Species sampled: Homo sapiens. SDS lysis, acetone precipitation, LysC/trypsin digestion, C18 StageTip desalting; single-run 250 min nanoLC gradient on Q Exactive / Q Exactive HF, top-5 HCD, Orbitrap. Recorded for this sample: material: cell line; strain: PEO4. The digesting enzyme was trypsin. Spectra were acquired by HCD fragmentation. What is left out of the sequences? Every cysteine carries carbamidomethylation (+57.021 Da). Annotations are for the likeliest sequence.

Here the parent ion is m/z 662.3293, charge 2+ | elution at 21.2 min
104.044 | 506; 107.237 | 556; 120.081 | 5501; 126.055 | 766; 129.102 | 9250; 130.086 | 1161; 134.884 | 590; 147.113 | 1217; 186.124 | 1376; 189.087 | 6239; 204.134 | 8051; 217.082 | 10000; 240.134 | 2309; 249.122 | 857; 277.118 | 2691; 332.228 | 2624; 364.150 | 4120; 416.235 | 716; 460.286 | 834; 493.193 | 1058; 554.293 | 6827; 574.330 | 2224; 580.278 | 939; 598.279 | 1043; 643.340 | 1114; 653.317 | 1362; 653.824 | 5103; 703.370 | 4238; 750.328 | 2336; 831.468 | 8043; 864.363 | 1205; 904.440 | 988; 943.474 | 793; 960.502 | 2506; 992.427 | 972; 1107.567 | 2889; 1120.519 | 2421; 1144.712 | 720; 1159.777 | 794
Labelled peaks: 120.08 = imm F | 129.10 = y1-H2O+ | 130.09 = y1-NH3+ | 147.11 = y1+ | 186.12 = y2-H2O+ | 189.09 = a2+ | 204.13 = y2+ | 217.08 = b2+ | 249.12 = internal-EF-CO | 277.12 = internal-EF | 332.23 = y3+ | 364.15 = b3+ | 416.24 = y7++ | 460.29 = y4+ | 493.19 = b4+ | 554.29 = y9++ | 574.33 = y5+ | 580.28 = b10-H2O++ | 653.32 = prec-H2O++ | 653.82 = prec-NH3++ | 703.37 = y6+ | 750.33 = b6+ | 831.47 = y7+ | 864.36 = b7+ | 943.47 = y8-NH3+ | 960.50 = y8+ | 992.43 = b8+ | 1107.57 = y9+ | 1120.52 = b9+
Possible identities:
- SEFEKENQKGK | 99%
Mods: none; Calculated mass: 1322.6466 Da; Mass error: -2.0 ppm; Cleavages seen: 9 of 10; From protein: Early endosome antigen 1 (EEA1, Q15075); Taxon: Homo sapiens; Neutral mass: 1322.644 Da; Residues whose order the peaks leave open: S1-E2